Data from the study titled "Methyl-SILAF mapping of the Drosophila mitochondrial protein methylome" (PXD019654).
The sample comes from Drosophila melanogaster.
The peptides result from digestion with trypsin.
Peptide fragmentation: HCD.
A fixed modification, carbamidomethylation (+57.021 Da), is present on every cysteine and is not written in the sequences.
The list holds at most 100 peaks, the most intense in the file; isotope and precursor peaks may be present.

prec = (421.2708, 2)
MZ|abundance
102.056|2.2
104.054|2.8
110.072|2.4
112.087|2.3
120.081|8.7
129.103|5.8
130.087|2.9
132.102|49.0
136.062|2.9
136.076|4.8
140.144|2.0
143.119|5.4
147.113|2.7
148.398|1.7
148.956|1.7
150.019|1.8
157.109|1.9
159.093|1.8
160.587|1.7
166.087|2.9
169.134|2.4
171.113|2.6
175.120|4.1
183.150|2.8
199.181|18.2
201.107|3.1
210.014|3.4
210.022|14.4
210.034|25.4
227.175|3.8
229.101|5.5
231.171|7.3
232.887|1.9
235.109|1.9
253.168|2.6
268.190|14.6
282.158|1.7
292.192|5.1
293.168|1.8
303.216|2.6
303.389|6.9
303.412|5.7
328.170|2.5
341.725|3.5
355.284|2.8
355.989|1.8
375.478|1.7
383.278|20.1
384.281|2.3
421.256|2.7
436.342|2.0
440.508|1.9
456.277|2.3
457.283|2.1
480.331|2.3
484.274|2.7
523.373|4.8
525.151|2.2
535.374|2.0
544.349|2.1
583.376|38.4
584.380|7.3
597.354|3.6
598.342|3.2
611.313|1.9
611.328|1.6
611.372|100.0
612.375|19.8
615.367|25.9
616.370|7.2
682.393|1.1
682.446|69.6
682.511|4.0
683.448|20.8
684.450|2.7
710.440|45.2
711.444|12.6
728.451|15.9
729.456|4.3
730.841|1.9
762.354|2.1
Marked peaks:
y1 +L 132.10
y2 +V 231.17
y5 +RPM 615.37
y6 +I 728.45
b2 +LI 227.18
b3 +R 383.28
b4 +P 480.33
b5 +M 611.37
b6 +V 710.44
y5-17 598.34
a2 199.18
a3 355.28
a5 583.38
a6 682.45
int. PM-28 201.11
int. PM 229.10
int. PMV 328.17
int. RPMV 484.27
imm. M 104.05
imm. R-17 112.09
b3 iso1 384.28
a5 iso1 584.38
b5 iso1 612.38
y5 iso1 616.37
a6 iso1 683.45
a6 iso2 684.45
b6 iso1 711.44
y6 iso1 729.46
Suggested sequence: LIRPMVL
Match confidence: confident, 99%
Other possibilities: none close
PTMs: none; Molecular formula: C39H72N10O8S; Calculated mass: 840.5255 Da; Error: +1.8 ppm; Explained intensity: 71%; Cleavages seen: 6 of 6; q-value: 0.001; Neutral mass: 840.527 Da